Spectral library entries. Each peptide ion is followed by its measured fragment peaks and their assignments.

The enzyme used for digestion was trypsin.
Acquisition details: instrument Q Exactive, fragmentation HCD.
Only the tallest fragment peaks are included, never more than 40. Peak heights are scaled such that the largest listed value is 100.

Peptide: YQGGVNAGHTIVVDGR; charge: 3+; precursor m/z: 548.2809
119.049 [5.31]
129.102 [3.48]
136.075 [100.00] [imm Y]
143.117 [4.57]
147.043 [6.95]
181.061 [3.75]
181.096 [41.16]
214.117 [4.54] [internal VN]
232.139 [41.33] [y2]
258.074 [4.32]
275.101 [10.74] [b2-NH3]
292.128 [20.73] [b2]
297.154 [4.18]
347.165 [5.11] [y3]
439.742 [3.34] [y8-H2O++]
446.234 [7.15] [y4]
448.749 [5.01] [y8++]
468.253 [3.69] [y9-H2O++]
488.254 [4.27]
512.780 [5.02] [y10++]
536.603 [3.37]
545.302 [13.37] [y5]
560.795 [3.68] [y11-H2O++]
569.799 [14.42] [y11++]
593.274 [4.23]
619.335 [3.75] [y12++]
647.842 [4.76] [y13++]
658.386 [12.92] [y6]
667.349 [11.34] [y14-H2O++]
667.845 [13.79] [y14-NH3++]
676.355 [64.75] [y14++]
722.867 [5.25]
731.381 [3.84] [y15-H2O++]
731.871 [24.07] [y15-NH3++]
759.433 [17.71] [y7]
896.490 [8.29] [y8]
953.513 [13.35] [y9]
1024.547 [4.97] [y10]
1120.570 [5.90]
1138.590 [3.36] [y11]
Confidence: 99%